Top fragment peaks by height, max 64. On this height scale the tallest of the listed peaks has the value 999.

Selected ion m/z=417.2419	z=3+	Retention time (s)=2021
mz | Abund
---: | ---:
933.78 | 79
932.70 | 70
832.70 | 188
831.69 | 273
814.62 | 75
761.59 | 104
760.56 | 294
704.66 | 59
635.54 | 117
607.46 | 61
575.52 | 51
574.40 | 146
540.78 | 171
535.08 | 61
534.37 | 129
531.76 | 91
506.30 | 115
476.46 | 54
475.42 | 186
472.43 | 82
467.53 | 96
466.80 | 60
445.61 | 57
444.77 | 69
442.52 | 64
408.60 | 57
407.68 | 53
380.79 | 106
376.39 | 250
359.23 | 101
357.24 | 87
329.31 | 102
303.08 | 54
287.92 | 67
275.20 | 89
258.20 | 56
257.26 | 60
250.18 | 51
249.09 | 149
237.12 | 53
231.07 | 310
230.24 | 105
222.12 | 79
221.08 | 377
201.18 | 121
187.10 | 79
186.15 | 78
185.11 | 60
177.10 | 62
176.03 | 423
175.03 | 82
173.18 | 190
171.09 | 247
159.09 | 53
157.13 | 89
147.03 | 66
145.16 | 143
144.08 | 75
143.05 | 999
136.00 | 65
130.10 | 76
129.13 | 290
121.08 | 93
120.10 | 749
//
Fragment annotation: 275.20 (y2+), 376.39 (y3+), 475.42 (y4+), 574.40 (y5+), 287.92 (y5++), 760.56 (y7+), 380.79 (y7++), 831.69 (y8+), 932.70 (y9+), 466.80 (y9++), 540.78 (y10++), 171.09 (b2+), 129.13 (y1-H2O+), 257.26 (y2-H2O+), 359.23 (y3-NH3+), 472.43 (b5-H2O+), 143.05 (a2+), 120.10 (immonium F), 476.46 (y4+ iso1), 575.52 (y5+ iso1), 761.59 (y7+ iso1), 832.70 (y8+ iso1)
Candidates, best first: {"AVFTAGEVVTKK": "confident"}
Mods: none
Molecular formula: C57H96N14O17
Cleavages seen: 8 of 11
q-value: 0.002

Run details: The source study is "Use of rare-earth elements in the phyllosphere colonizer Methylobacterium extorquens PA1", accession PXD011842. In terms of species, the sample is from Methylorubrum extorquens PA1. Conditions of this sample: strain: PA1; material: bacterial cells. The proteins had been digested by trypsin. MS/MS on Orbitrap Fusion, fragmentation by HCD. Fragments were measured at unit resolution, so match them within 0.5 m/z.